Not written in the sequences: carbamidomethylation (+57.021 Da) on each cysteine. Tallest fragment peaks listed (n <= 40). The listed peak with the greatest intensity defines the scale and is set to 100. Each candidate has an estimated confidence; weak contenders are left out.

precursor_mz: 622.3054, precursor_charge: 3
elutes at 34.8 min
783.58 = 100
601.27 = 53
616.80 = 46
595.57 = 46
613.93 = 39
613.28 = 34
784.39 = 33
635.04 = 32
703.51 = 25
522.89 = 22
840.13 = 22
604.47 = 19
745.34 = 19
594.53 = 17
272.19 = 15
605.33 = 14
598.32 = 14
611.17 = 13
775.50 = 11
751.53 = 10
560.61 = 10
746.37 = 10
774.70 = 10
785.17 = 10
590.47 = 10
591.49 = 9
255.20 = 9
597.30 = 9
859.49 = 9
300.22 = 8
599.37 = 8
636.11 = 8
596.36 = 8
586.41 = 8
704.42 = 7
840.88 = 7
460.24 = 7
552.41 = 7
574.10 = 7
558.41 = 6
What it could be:
1. WLCHPLGQKFFM[Oxidation]ER (99%)
Mass error: +1.7 ppm
Cleavages seen: 7 of 13
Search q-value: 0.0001
Residues the ladder does not order: L6-K9, F11-R14
Peak assignments: a2 272.19; b2 300.22; b3 460.24; y12+++ 522.89; y13+++ or b9++ 560.61; y9++ 586.41; b4 597.30; y4 598.32; y10++ 635.04; y11++ 703.51; y5 745.34; y5 M+1 746.37; y12++ 783.58; y13++ 840.13

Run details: Sample details: run type: standard; material: synthetic tryptic peptide pool. Instrument used: Orbitrap Fusion ETD. Fragmentation used: CID. Fragments were measured at unit resolution, so match them within 0.5 m/z. These are synthetic peptides, not a digest.